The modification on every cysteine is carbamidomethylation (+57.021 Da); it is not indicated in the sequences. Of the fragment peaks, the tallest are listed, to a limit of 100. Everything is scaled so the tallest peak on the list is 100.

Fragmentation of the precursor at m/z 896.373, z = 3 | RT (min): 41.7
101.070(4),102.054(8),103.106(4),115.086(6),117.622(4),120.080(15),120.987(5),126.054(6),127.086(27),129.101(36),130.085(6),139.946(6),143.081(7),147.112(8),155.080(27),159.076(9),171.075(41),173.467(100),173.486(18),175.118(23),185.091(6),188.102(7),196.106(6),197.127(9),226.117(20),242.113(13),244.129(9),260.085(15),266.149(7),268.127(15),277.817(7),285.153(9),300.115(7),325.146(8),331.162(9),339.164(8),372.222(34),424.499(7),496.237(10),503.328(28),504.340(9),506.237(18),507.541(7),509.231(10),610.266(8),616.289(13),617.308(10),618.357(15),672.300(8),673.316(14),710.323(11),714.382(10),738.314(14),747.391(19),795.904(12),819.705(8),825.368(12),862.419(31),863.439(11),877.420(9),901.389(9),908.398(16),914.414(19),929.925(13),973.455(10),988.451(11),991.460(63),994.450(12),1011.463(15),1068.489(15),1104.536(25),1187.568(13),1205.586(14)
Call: SDGVKESS[Phospho]ES[Phospho]TNTTIEDEDTKVR
ID confidence: 0.20
Other contenders: SDGVKES[Phospho]SES[Phospho]TNTTIEDEDTKVR [0.15]; SDGVKESS[Phospho]EST[Phospho]NTTIEDEDTKVR [0.10]; SDGVKESSES[Phospho]T[Phospho]NTTIEDEDTKVR [0.10]
Precursor neutral mass: 2686.097 Da
Fragment ions, taking the likeliest candidate: y1+ = 175.118, y4+ = 503.328, y5+ = 618.357, y6+ = 747.391, y7+ = 862.419, y8+ = 991.460, y8++ = 496.237, y9+ = 1104.536, y10+ = 1205.586, b3+ = 260.085, b5++ = 244.129, b6+ = 616.289, y8-H2O+ = 973.455, y10-H2O+ = 1187.568, b9-H3PO4+ = 901.389, immonium E = 102.054

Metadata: The sample derives from Homo sapiens. The digesting enzyme was trypsin. Acquisition: HCD on Orbitrap Fusion.